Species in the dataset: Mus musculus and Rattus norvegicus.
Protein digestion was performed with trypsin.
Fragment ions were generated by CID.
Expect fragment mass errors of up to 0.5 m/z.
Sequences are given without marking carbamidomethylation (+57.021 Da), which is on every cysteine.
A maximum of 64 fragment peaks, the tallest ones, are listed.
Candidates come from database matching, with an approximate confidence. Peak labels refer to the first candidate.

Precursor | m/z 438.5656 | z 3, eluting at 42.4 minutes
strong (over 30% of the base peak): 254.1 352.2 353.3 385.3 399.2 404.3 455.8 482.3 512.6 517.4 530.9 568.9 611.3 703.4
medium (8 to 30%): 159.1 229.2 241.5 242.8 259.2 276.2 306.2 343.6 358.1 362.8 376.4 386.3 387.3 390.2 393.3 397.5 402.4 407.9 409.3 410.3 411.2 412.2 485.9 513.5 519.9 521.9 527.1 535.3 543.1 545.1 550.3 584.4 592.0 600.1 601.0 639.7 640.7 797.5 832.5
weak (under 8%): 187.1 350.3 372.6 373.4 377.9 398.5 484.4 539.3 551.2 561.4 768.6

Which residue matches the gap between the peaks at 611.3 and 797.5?
Measured gap 186.2 versus residue mass 186.1: a match to tryptophan (W).

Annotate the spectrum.
y2+ = 276.2 | y3+ = 404.3 | y4+ = 517.4 | y5+ = 703.4 | y5++ = 352.2 | y6+ = 832.5 | y8++ = 530.9 | b2+ = 254.1 | b3+ = 353.3 | b4+ = 482.3 | b5+ = 611.3 | b5++ = 306.2 | b6+ = 797.5 | b6++ = 399.2 | b7++ = 455.8 | b8++ = 519.9 | b9++ = 584.4 | y2-NH3+ or y4++ = 259.2 | immonium W = 159.1

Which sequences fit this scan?
RPVEEWLQEK
Assignment confidence: very high, 99%

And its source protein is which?
Neurexin-3 (Nrxn3, Q6P9K9, Mus musculus), residues 1226 to 1235 (not unique: other genes encoding it, 2).